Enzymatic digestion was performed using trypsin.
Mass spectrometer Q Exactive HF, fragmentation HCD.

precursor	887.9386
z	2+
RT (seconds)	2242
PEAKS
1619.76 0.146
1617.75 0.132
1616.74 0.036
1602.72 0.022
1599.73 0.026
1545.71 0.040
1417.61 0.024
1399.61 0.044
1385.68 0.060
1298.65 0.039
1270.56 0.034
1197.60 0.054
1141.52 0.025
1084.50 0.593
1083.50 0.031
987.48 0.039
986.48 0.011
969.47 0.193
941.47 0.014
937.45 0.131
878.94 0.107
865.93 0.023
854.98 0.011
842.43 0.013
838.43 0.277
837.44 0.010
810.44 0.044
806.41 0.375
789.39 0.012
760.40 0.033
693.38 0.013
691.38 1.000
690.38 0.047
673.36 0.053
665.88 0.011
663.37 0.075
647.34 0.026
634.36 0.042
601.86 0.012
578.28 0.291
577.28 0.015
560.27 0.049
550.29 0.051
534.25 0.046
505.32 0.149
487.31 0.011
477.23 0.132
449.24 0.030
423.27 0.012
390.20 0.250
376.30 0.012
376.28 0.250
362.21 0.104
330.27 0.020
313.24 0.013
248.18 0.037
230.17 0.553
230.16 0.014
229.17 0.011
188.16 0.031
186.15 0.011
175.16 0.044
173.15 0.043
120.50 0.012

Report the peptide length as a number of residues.
Its length is 11 residues.

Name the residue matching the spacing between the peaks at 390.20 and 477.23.
Spacing 87.03 -> serine (S), residue mass 87.03.

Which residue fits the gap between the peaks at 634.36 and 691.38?
They sit 57.02 apart, and that matches glycine (G) (residue mass 57.02).

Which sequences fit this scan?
{"[+229.1629]-C[+57.0215]STIFMN[+0.9840]GEEK[+229.1629]": 0.99}

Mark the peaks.
376.28: y1, 505.32: y2, 634.36: y3, 691.38: y4, 806.41: y5, 937.45: y6, 1197.60: y8, 1298.65: y9, 1385.68: y10, 390.20: b1, 477.23: b2, 578.28: b3, 838.43: b5, 969.47: b6, 1084.50: b7, 1141.52: b8, 1270.56: b9, 1399.61: b10, 487.31: y2-H2O, 789.39: y5-NH3, 560.27: b3-H2O, 673.36: b4-H2O, 362.21: a1, 449.24: a2, 550.29: a3, 810.44: a5, 941.47: a6, 878.94: parent-H2O^2, 230.17: whole tag

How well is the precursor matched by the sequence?
The m/z should be 887.9414 in theory, so the error is -3.2 ppm.

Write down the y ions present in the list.
y1, y2, y3, y4, y5, y6, y8, y9 and y10.

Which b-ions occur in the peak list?
b1, b2, b3, b5, b6, b7, b8, b9 and b10.